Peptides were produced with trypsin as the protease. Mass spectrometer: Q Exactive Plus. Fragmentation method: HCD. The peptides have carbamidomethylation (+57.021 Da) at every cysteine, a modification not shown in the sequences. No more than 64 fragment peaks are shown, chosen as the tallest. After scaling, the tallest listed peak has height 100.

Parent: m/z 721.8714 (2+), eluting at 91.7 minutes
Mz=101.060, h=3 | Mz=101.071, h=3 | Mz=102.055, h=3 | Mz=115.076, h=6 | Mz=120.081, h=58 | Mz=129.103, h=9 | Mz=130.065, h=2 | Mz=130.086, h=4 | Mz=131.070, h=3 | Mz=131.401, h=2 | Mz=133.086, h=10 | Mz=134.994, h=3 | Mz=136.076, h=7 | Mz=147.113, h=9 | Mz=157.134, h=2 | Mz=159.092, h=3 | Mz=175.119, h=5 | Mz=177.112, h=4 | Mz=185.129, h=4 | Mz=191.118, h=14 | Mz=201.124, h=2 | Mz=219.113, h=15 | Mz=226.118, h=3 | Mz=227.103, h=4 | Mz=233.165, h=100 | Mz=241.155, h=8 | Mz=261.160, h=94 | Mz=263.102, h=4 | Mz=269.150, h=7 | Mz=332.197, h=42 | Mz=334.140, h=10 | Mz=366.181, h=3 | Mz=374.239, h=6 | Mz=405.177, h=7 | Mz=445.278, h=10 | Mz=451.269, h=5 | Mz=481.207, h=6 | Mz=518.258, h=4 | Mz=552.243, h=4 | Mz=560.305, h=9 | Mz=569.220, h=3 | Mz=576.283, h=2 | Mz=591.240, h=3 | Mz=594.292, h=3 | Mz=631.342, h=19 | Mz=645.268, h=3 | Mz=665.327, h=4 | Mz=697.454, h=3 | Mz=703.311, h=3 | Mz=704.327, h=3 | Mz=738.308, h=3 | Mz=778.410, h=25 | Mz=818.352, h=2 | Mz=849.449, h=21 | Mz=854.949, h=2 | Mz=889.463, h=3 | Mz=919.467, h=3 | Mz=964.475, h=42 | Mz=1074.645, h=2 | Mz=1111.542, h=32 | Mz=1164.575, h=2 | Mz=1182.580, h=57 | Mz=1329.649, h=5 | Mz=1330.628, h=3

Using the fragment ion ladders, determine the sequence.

A precursor at m/z 721.8714 with charge 2+ means a neutral mass of 1441.728 Da.

The y series is read from the C-terminus and starts from water plus a proton (19.018):
y1 147.113: +128.095 = K
y3 374.239: +227.126 = a gap that could be A + R, or L/I + N, or Q + V
y4 445.278: +71.039 = A
y5 560.305: +115.027 = D
y6 631.342: +71.037 = A
y7 778.410: +147.068 = F
y8 849.449: +71.039 = A
y9 964.475: +115.026 = D
y10 1111.542: +147.067 = F
y12 1329.649: +218.107 = a gap that could be A + F
Delta mass, final y ion to intact peptide (MH+): 113.09 = L/I

b series | from N-terminus | start H+ (1.007):
b2 261.160: +260.153 = a gap that could be F + L/I
b3 332.197: +71.037 = A
b5 594.292: +262.095 = a gap that could be D + F, or M + M
b6 665.327: +71.035 = A
b(n) 1182.580: +517.253 = residues left unassigned
End of the b ladder to MH+ - H2O: 242.14 = a gap that could be E + L/I, or K + N

b 261.160 plus y 1329.649 differs from the neutral mass plus two protons by 147.07 = F
b 1182.580 plus y 374.239 differs from the neutral mass plus two protons by 113.08 = L/I
b 1182.580 plus y 147.113 differs from the neutral mass plus two protons by 114.05 = N

LFAFDAFADALNK is the matched peptide, and its calculated mass is 1441.724 Da. The ladders do not distinguish L from I.

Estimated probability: 0.99
Identified fragments:
120.08 imm F
129.10 y1-H2O
130.09 y1-NH3
147.11 y1
157.13 int AL-CO
185.13 int AL
191.12 int FA-CO
219.11 int FA
233.17 a2
261.16 b2
263.10 int FD
332.20 b3
334.14 int AFD
366.18 int FAF
374.24 y3
405.18 int AFDA
445.28 y4
481.21 int FAFD
560.31 y5
576.28 b5-H2O
594.29 b5
631.34 y6
665.33 b6
778.41 y7
849.45 y8
964.48 y9
1111.54 y10
1164.58 b11-H2O
1182.58 b11
1329.65 y12